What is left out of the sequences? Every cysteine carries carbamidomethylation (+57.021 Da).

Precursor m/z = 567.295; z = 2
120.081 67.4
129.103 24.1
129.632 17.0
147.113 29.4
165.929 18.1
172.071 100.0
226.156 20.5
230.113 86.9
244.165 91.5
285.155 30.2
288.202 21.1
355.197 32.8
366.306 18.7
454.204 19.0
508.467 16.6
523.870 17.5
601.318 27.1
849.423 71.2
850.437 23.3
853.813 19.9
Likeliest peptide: NGITFLDEPK
Est. probability: 99%
Modifications: none
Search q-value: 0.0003
Order not shown by the fragments: N1-G2, T4-F5, L6-E8
Ions assigned:
* 172.071 = b2+
* 244.165 = y2+
* 120.081 = imm(F)
* 355.197 = y3-H2O+
* 285.155 = b3+
* 147.113 = y1+
* 601.318 = y5+
* 129.103 = y1-H2O+
* 226.156 = y2-H2O+

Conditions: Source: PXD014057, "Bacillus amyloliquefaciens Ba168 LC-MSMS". Organism: Bacillus amyloliquefaciens. The protease here was trypsin. Instrument for these spectra: Q Exactive.